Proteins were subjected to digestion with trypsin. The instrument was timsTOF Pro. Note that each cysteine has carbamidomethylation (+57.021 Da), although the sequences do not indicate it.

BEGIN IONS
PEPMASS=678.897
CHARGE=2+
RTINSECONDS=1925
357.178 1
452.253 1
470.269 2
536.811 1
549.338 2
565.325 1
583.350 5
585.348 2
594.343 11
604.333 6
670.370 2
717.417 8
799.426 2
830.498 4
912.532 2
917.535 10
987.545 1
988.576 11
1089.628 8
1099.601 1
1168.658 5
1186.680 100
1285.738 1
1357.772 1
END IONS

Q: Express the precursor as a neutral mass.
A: 1355.779 Da, which is the difference m/z − 1.00728 multiplied by 2.

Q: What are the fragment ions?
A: {"int. PTAS": 357.178, "y10-NH3++": 536.811, "int. PTASLL": 583.350, "y5": 604.333, "precursor-NH3++": 670.370, "y6": 717.417, "y7": 830.498, "y8": 917.535, "y9": 988.576, "y10": 1089.628, "y11-H2O": 1168.658, "y11": 1186.680, "y12": 1285.738}

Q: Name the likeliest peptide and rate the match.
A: AVPTASLLSELQK
Probability: 99%

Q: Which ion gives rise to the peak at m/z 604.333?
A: That peak, m/z 604.333, is y5: the last 5 residues (SELQK), charge 1+.

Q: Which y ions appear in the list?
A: y5, y6, y7, y8, y9, y10, y11 and y12.

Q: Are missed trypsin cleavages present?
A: Missed sites: 0.